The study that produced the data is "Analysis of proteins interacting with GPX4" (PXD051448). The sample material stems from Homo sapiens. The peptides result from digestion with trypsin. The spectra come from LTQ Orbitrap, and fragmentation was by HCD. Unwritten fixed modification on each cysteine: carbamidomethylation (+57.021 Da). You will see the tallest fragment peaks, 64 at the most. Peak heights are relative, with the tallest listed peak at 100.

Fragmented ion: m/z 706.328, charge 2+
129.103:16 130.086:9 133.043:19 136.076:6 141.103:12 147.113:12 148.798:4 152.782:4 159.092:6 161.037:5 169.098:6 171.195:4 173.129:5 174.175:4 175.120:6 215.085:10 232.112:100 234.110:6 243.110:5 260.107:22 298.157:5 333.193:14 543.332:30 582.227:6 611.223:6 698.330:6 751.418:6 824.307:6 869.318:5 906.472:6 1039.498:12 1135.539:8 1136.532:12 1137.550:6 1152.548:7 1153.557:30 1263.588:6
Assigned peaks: {"232.112": "a2", "543.332": "y4", "260.107": "b2", "133.043": "a1", "129.103": "y1-H2O", "333.193": "y2", "147.113": "y1", "130.086": "y1-NH3", "1152.548": "y10", "159.092": "imm(W)", "869.318": "b8"}
Best candidate: CVNGDDAHPLWK
ID confidence: 0.90
Alternatives: nothing close
Share of listed intensity explained: 56%; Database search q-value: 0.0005; Protein match: Phospholipid hydroperoxide glutathione peroxidase GPX4 (GPX4, P36969)